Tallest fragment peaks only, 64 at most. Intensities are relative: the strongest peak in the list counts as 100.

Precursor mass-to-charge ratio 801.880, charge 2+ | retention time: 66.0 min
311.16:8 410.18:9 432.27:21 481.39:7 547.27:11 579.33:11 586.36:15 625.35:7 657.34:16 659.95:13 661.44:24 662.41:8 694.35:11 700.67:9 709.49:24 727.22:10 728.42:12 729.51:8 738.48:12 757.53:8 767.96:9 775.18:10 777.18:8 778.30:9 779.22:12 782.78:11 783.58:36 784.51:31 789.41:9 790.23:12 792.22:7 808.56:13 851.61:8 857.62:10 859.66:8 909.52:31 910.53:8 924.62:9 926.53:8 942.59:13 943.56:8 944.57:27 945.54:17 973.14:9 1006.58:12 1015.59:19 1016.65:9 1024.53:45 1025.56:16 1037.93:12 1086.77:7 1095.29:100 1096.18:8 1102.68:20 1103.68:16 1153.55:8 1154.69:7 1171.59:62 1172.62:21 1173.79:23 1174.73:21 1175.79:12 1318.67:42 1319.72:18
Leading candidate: GQVFFDTFNDGSLR (99%)
Calculated mass: 1601.7474 Da | Cleavages seen: 8 of 13 | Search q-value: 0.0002 | Stretches of unproven order: G1-Q2, D10-R14
Fragment matches:
- y5, 547.27
- y6, 661.44
- y7, 808.56
- y8, 909.52
- y9, 1024.53
- y10, 1171.59
- y10^2, 586.36
- y11, 1318.67
- y11^2, 659.95
- y12^2, 709.49
- b5, 579.33
- b6, 694.35
- b8, 942.59
- y4 or b4, 432.27
- b10-H2O or y10-H2O, 1153.55
- y6 M+1, 662.41
- y8 M+1, 910.53
- b8 M+1, 943.56
- y9 M+1, 1025.56
- y10 M+1, 1172.62
- y11 M+1, 1319.72

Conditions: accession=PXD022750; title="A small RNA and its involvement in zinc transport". Sample from Haloferax volcanii. Protease: trypsin. Fragmentation was carried out by CID, with LTQ Orbitrap Velos as the instrument. Fragment tolerance: 0.5 m/z.